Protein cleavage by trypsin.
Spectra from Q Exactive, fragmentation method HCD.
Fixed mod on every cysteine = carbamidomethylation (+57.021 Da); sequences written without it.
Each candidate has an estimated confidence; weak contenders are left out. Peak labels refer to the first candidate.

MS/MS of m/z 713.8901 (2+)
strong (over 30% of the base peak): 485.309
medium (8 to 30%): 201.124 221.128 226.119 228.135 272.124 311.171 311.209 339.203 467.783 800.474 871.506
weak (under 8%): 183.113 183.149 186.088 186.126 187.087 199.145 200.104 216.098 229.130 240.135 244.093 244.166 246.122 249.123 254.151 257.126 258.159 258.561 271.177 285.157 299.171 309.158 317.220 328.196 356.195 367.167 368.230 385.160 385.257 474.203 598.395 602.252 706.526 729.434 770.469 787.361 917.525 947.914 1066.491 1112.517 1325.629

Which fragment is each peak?
- 317.220: y3+ +GLK
- 485.309: y5+ +PA
- 598.395: y6+ +I
- 729.434: y7+ +M
- 800.474: y8+ +A
- 871.506: y9+ +A
- 228.135: b3+ +GAV
- 285.157: b4+ +G
- 356.195: b5+ +A
- 328.196: a5+
- 200.104: int GAA
- 226.119: int PAG
- 272.124: int AAE
- 299.171: int AVGA
- 339.203: int IPAG

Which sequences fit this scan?
GAVGAAEAAMIPAGLK (99%)

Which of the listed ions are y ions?
y3, y5, y6, y7, y8 and y9.

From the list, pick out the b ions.
b3, b4 and b5.

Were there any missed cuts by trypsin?
The peptide contains none.